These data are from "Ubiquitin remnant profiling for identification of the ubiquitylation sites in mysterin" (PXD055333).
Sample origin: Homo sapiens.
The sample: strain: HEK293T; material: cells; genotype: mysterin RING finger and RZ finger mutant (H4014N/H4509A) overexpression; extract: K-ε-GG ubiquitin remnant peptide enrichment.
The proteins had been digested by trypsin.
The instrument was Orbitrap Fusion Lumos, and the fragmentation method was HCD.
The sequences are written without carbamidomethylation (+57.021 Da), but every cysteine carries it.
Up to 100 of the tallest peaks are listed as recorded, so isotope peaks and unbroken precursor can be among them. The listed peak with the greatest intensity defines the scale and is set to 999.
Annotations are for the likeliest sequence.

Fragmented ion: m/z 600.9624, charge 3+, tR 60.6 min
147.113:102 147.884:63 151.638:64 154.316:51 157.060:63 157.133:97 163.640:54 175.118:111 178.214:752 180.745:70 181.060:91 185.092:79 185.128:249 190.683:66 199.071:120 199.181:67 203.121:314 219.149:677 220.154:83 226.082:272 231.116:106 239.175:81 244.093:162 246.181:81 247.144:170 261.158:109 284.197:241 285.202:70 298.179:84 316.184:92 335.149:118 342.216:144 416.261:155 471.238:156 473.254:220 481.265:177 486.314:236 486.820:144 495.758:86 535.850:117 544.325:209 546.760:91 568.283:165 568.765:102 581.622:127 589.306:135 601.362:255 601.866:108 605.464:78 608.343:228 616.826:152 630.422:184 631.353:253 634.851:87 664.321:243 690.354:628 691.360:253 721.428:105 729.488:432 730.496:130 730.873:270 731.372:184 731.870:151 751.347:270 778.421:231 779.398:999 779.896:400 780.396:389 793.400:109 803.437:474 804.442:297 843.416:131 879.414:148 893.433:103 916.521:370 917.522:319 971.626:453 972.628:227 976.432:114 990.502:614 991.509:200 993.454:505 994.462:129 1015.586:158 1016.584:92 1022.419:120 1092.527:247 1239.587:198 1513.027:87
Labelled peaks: 175.118 is y(1)+; 226.082 is b(2)-H2O+; 244.093 is b(2)+; 316.184 is y(5)++; 416.261 is y(3)+; 471.238 is internal-PMK[+114.0429]; 495.758 is y(8)++; 544.325 is y(4)+; 616.826 is y(9)++; 631.353 is y(5)+; 730.873 is y(11)++; 731.372 is y(11)++ isotope; 731.870 is y(11)++ 2nd isotope; 778.421 is y(6)+; 779.398 is y(12)++; 779.896 is y(12)++ isotope; 780.396 is y(12)++ 2nd isotope; 990.502 is y(8)+; 991.509 is y(8)+ isotope
Peptide: ENPPMK[+114.0429]PDFSQLQR (99%)
Modified residues: a diglycine remnant of ubiquitin on K6
Formula: C77H121N23O25S
Theoretical neutral mass: 1799.8625 Da
Explained intensity: 28%
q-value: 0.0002
Protein match: Histone chaperone ASF1B (ASF1B, Q9NVP2)
Residues: 124-137
Protein's organism: Homo sapiens
Measured neutral mass: 1799.865 Da